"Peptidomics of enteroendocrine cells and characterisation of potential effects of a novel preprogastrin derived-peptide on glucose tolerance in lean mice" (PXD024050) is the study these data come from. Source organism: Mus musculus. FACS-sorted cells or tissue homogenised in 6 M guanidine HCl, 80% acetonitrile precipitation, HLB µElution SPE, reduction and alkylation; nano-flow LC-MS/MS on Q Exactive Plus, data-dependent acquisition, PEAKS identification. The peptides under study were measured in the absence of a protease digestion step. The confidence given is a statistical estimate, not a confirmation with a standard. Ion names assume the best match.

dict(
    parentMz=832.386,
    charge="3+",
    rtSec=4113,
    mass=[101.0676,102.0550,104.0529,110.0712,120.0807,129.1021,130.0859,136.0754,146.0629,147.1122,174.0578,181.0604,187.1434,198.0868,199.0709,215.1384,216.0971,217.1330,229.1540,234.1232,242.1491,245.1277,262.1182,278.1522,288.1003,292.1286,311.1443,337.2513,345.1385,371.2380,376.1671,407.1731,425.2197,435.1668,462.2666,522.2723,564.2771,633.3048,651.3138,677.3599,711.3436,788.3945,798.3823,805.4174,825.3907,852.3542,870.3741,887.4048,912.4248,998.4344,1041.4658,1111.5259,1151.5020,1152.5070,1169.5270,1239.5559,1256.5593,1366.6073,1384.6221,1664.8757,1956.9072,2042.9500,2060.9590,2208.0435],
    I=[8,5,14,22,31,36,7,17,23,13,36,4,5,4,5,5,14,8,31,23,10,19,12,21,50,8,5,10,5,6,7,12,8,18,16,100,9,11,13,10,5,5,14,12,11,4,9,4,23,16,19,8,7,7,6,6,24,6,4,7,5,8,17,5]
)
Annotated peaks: 147.1122 y1 | 278.1522 y2 | 425.2197 y3 | 522.2723 y4 | 651.3138 y5 | 798.3823 y6 | 912.4248 y7 | 1041.4658 y8 | 1169.5270 y9 | 1256.5593 y10 | 1384.6221 y11 | 2060.9590 y17 | 2208.0435 y18 | 174.0578 b1 | 288.1003 b2 | 435.1668 b3 | 870.3741 b7 | 998.4344 b8 | 1111.5259 b9 | 129.1021 y1-18 | 130.0859 y1-17 | 633.3048 y5-18 | 1152.5070 y9-17 | 1366.6073 y11-18 | 1956.9072 y16-17 | 2042.9500 y17-18 | 146.0629 a1 | 407.1731 a3 | 198.0868 QS-18 internal | 216.0971 QS internal | 217.1330 PF-28 internal | 234.1232 NF-28 internal | 242.1491 QL internal | 245.1277 PF internal | 262.1182 NF internal | 292.1286 YQ internal | 345.1385 SQE internal | 376.1671 PFM internal | 102.0550 immonium E | 104.0529 immonium M | 120.0807 immonium F | 136.0754 immonium Y
Peptide candidates:
1) (ac)-MNFSGKYQLQSQENFEPFMK (prob. 0.99)
PTMs: acetylation on the N-terminus; Monoisotopic mass: 2494.1297 Da; Intensity explained: 78%; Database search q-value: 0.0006; Protein: Fatty acid-binding protein, liver (Fabp1, P12710); Protein's organism: Mus musculus; Residues whose order the peaks leave open: S4-Y7